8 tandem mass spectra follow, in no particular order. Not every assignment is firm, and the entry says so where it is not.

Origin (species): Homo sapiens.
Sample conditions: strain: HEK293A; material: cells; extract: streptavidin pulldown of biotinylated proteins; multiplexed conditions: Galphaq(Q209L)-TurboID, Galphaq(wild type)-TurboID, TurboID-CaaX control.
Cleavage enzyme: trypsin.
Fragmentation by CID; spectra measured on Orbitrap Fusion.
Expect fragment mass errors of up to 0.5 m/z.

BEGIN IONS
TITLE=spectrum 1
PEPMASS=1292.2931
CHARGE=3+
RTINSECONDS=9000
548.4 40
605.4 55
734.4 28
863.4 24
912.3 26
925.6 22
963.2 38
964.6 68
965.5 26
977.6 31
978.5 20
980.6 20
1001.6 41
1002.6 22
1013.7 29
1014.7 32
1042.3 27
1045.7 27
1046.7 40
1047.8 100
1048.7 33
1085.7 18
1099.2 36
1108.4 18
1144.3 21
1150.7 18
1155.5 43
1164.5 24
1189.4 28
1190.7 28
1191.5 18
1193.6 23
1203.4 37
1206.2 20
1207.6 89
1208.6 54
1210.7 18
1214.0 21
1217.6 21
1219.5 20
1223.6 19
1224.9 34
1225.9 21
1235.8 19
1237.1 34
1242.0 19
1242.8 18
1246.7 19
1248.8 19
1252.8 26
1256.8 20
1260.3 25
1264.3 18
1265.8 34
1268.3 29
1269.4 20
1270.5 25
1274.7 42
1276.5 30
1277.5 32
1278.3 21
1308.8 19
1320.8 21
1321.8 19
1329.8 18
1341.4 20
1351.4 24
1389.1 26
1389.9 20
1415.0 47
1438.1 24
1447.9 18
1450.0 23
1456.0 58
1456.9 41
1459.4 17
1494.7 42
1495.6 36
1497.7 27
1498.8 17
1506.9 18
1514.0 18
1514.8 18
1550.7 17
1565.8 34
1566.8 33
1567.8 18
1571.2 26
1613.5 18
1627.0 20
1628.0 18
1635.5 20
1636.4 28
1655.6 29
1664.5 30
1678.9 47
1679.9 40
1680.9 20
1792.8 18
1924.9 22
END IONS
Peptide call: [+304.2071]-ATDGSLQSEDWALNMEIC[+57.0215]DIIN[+0.9840]ETEEGPK[+304.2071] - uncertain; else [+304.2071]-ATDGSLQSEDWALN[+0.9840]MEIC[+57.0215]DIINETEEGPK[+304.2071] - outside chance
Too few site-determining ions to place the modification firmly.
Protein: Target of Myb1 membrane trafficking protein (TOM1, O60784) | Residues: 20-48 | Taxon: Homo sapiens
Identified fragments (first sequence): y2 (548.4) | y3 (605.4) | y4 (734.4) | y5 (863.4) | y6 (964.6) | y8 (1208.6) | y15²⁺ (1042.3) | y16²⁺ (1099.2) | y17²⁺ (1155.5) | y22²⁺ (1450.0) | y23²⁺ (1514.0) | b7 (977.6) | b9 (1193.6) | b10 (1308.8) | b11 (1494.7) | b12 (1565.8) | b13 (1678.9) | b14 (1792.8) | b20²⁺ (1277.5) | b23²⁺ (1456.0) | b24²⁺ (1506.9) | b25²⁺ (1571.2) | b27²⁺ (1664.5) | b24-H2O²⁺ (1497.7) | y6 isotope (965.5) | b7 isotope (978.5) | b11 isotope (1495.6) | b12 isotope (1566.8) | b13 isotope (1679.9)

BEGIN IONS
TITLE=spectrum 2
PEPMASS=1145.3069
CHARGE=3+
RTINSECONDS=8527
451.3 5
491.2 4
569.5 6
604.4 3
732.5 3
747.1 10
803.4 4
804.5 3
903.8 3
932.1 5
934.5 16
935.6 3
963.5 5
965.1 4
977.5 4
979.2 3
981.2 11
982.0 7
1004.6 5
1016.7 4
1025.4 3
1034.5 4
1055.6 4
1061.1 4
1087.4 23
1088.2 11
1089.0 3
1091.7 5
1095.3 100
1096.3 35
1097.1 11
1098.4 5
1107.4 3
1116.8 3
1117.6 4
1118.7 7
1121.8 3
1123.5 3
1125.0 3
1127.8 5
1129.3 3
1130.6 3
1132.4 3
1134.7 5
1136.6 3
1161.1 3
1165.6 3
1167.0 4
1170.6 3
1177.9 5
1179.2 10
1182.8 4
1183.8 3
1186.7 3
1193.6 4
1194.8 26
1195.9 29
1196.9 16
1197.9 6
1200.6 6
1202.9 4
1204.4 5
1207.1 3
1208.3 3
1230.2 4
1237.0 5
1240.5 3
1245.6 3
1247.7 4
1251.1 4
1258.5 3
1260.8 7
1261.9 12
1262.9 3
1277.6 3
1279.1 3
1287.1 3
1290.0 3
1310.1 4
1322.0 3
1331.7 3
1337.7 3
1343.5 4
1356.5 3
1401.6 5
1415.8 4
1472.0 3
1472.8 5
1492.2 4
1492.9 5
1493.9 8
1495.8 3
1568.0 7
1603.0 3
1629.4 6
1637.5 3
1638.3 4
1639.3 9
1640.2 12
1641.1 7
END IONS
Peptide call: [+304.2071]-SVIQAC[+57.0215]ALLPDLEILPSGDRTEIGEK[+304.2071] as its M+1 isotope - outside chance
Identified fragments: y1 (451.3) | y7 (1136.6) | y11 (1492.9) | y11²⁺ (747.1) | y15²⁺ (981.2) | y17²⁺ (1087.4) | b3 (604.4) | b7 (1034.5) | b9 (1260.8) | b11 (1472.8) | y7-H2O (1118.7)

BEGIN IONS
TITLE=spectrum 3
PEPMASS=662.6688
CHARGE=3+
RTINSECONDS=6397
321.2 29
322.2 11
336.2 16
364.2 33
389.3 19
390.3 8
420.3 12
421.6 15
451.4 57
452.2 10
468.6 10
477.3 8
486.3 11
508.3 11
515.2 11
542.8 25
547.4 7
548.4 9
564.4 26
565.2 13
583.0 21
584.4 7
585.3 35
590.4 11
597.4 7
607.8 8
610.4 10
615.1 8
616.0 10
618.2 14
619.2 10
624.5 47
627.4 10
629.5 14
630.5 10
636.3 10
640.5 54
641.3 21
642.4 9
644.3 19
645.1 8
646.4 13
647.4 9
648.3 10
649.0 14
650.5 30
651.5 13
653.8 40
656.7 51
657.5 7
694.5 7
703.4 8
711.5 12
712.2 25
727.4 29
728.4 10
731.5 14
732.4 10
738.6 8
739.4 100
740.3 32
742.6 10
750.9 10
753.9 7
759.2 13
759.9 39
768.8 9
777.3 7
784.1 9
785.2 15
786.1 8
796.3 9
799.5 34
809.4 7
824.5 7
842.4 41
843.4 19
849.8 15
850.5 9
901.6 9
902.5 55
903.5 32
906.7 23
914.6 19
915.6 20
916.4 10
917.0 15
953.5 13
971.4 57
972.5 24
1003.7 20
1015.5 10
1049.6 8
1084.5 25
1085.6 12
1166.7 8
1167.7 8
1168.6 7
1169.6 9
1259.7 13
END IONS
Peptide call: [+304.2071]-DYGVYLEDSGH[+57.0215]TLR - favoured
Identified fragments: y3 (389.3) | y5 (640.5) | y6 (727.4) | y6²⁺ (364.2) | y7 (842.4) | y8 (971.4) | y8²⁺ (486.3) | y9 (1084.5) | y9²⁺ (542.8) | y10²⁺ (624.5) | y13²⁺ (784.1) | b1 (420.3) | b4 (739.4) | b5 (902.5) | b6 (1015.5) | b8 (1259.7) | b11²⁺ (799.5) | b13²⁺ (906.7) | a4 (711.5) | precursor-H2O³⁺ (656.7) | y5 isotope (641.3) | y6 isotope (728.4) | b4 isotope (740.3) | y7 isotope (843.4) | b5 isotope (903.5) | y8 isotope (972.5) | y9 isotope (1085.6)

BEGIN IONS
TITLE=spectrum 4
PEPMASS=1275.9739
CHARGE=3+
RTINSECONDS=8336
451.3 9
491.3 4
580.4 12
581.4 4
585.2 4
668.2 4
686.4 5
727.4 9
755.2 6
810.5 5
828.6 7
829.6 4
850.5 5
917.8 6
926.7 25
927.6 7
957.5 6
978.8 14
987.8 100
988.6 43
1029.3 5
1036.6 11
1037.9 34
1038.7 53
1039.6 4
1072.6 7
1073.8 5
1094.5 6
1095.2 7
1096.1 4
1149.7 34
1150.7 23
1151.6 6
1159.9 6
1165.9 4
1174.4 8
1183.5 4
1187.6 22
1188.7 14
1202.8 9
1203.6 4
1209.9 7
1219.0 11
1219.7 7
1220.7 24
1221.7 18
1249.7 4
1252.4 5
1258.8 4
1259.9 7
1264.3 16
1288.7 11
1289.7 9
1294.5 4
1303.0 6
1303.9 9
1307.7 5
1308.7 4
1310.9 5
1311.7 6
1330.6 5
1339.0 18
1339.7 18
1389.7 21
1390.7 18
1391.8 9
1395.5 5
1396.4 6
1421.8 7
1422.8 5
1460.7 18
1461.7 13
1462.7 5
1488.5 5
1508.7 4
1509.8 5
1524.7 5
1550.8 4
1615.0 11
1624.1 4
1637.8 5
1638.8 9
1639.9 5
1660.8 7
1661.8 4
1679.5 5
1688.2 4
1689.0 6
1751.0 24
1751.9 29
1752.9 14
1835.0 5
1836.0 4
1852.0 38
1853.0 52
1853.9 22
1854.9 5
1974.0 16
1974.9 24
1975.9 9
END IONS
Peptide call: [+304.2071]-SVNSGTWIASN[+0.9840]SELTPSESLATTDDETFEK[+304.2071] - favoured; else [+304.2071]-SVNSGTWIASNSELTPSESLATTDDETFEK[+304.2071] as its M+1 isotope - outside chance
The 1 Da shift has two readings: isotope or deamidation.
Protein: Pericentriolar material 1 protein (PCM1, Q15154) | Residues: 1446-1475 | Taxon: Homo sapiens
Identified fragments (first sequence): y1 (451.3) | y2 (580.4) | y3 (727.4) | y4 (828.6) | y5 (957.5) | y6 (1072.6) | y7 (1187.6) | y8 (1288.7) | y9 (1389.7) | y10 (1460.7) | y12 (1660.8) | y15 (1974.0) | y15²⁺ (987.8) | y16²⁺ (1037.9) | y17²⁺ (1094.5) | y19²⁺ (1202.8) | y21²⁺ (1303.9) | y22²⁺ (1339.0) | b2 (491.3) | b6 (850.5) | b7 (1036.6) | b8 (1149.7) | b9 (1220.7) | b10 (1307.7) | b12 (1509.8) | b13 (1638.8) | b14 (1751.9) | b15 (1853.0) | b21²⁺ (1219.0) | y4-H2O (810.5) | b15-H2O (1835.0) | b28-H2O²⁺ (1615.0) | y2 isotope (581.4) | y4 isotope (829.6) | y6 isotope (1073.8) | b8 isotope (1150.7) | y7 isotope (1188.7) | b9 isotope (1221.7) | b10 isotope (1308.7) | y9 isotope (1390.7) | y10 isotope (1461.7) | b13 isotope (1639.9) | y12 isotope (1661.8) | b14 isotope (1752.9) | b15 isotope (1853.9) | y15 isotope (1974.9)

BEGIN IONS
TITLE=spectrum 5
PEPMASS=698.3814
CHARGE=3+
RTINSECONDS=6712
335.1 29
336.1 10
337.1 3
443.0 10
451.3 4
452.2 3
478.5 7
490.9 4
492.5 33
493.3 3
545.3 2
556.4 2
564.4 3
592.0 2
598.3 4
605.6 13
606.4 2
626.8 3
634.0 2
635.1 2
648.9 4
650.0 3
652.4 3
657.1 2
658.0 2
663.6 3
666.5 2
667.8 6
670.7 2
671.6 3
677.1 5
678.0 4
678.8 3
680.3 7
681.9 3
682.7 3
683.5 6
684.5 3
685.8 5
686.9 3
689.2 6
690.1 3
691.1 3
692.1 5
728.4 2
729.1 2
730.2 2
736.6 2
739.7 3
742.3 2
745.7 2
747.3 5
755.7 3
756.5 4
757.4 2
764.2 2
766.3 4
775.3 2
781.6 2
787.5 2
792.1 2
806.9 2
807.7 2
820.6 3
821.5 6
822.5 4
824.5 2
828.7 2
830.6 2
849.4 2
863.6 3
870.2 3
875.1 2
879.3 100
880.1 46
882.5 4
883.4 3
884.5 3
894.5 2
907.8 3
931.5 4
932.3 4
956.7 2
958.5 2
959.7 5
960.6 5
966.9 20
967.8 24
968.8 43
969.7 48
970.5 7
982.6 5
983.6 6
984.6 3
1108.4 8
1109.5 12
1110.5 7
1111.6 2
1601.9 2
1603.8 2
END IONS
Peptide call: [+304.2071]-FK[+304.2071]VPESTLMDC[+57.0215]R as its M+2 isotope - secure
Protein: Transmembrane protein 131-like (TMEM131L, A2VDJ0) | Residues: 742-753 | Taxon: Homo sapiens | Residues the ladder does not order: P4-E5, T7-M9, C11-R12
Identified fragments: y2 (335.1) | y7 (882.5) | y9 (1108.4) | y11²⁺ (820.6) | b2²⁺ (443.0) | b3 (983.6) | b3²⁺ (492.5) | b5²⁺ (605.6) | b6²⁺ (648.9) | b9²⁺ (821.5) | b10²⁺ (879.3) | b3 isotope (984.6)

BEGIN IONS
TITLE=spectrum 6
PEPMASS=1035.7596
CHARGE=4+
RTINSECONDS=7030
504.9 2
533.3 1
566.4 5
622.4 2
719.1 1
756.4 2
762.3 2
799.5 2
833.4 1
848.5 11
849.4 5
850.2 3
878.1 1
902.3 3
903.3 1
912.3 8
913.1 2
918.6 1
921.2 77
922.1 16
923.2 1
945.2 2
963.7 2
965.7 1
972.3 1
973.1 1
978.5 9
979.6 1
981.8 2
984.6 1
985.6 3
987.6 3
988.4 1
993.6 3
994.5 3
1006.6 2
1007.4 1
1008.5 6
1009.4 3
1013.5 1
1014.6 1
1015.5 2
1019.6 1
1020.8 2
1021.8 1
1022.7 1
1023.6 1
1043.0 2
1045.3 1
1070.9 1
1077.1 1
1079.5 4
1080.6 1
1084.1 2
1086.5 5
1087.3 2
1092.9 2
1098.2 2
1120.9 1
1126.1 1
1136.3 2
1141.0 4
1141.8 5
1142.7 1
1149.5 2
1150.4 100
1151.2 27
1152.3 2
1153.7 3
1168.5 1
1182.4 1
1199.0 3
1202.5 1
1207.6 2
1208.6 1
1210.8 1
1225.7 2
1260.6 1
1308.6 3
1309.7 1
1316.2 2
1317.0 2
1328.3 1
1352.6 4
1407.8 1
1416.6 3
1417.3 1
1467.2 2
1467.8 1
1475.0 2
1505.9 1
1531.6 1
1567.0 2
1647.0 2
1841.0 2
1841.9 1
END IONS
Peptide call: unidentified

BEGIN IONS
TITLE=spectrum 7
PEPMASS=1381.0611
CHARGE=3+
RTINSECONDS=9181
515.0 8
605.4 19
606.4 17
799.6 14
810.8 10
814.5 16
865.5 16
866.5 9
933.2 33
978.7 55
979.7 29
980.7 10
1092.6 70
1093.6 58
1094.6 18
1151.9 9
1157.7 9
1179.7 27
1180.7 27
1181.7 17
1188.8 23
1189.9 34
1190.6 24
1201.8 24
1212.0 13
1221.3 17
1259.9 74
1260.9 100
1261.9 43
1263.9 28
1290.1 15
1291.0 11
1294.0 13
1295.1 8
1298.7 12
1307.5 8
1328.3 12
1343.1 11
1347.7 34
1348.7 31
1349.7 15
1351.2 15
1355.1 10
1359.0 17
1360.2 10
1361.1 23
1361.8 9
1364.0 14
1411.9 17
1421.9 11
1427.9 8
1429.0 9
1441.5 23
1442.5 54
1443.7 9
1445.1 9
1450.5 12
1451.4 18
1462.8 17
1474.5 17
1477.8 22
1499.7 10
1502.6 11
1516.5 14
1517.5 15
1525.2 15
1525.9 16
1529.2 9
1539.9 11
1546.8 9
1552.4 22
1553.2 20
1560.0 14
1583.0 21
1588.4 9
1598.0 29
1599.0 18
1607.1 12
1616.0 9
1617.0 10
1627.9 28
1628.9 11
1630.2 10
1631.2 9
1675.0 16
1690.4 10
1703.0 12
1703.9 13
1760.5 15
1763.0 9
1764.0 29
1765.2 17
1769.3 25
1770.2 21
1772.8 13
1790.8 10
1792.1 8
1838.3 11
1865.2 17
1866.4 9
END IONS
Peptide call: [+304.2071]-YLGVQLPLAPATSFPFWNLTGTN[+0.9840]PASPDAGFPFVSR - uncertain; else [+304.2071]-YLGVQLPLAPATSFPFWN[+0.9840]LTGTNPASPDAGFPFVSR - outside chance
Too few site-determining ions to place the modification firmly.
Identified fragments (first sequence): y5 (605.4) | y10 (1092.6) | y11 (1179.7) | y13 (1347.7) | y14 (1462.8) | y22²⁺ (1189.9) | y23²⁺ (1263.9) | y24²⁺ (1307.5) | y32²⁺ (1703.0) | b6 (978.7) | b8 (1188.8) | b9 (1259.9) | b11 (1427.9) | b13 (1616.0) | b14 (1763.0) | b21²⁺ (1290.1) | b31²⁺ (1769.3) | y15-NH3 (1546.8) | b13-H2O (1598.0) | b26-H2O²⁺ (1516.5) | b6 isotope (979.7) | y10 isotope (1093.6) | y13 isotope (1348.7) | b11 isotope (1429.0) | b13 isotope (1617.0)

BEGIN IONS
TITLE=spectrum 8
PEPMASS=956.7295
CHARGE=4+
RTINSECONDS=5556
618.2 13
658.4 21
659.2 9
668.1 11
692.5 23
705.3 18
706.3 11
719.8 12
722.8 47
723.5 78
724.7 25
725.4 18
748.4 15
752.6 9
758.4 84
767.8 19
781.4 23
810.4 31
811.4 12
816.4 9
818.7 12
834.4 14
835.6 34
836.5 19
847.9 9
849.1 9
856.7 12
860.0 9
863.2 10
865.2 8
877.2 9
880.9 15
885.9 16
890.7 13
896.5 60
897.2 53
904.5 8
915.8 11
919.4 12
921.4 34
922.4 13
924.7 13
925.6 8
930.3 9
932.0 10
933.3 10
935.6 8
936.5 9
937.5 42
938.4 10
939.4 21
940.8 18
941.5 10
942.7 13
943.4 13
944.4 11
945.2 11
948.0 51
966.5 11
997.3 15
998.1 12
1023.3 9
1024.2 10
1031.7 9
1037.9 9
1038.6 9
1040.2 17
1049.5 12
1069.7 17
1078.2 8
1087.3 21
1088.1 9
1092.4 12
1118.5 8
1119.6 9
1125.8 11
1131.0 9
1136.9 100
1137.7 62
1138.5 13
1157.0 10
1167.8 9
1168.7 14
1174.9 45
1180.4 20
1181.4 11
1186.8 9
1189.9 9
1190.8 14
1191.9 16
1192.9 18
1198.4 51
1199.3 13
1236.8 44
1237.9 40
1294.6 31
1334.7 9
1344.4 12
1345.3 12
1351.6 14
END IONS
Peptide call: [+304.2071]-YAESQK[+304.2071]EPQTC[+57.0215]NQVSLNTSQSESSDLAGR as its M+1 isotope - favoured; else [+304.2071]-YAESQK[+304.2071]EPQTC[+57.0215]N[+0.9840]QVSLNTSQSESSDLAGR - outside chance
Identified fragments (first sequence): y9 (921.4) | b9²⁺ (835.6) | b15²⁺ (1180.4) | b16²⁺ (1236.8) | b18²⁺ (1344.4) | y9-NH3 (904.5) | y11 or b14²⁺ (1136.9) | y9 isotope (922.4)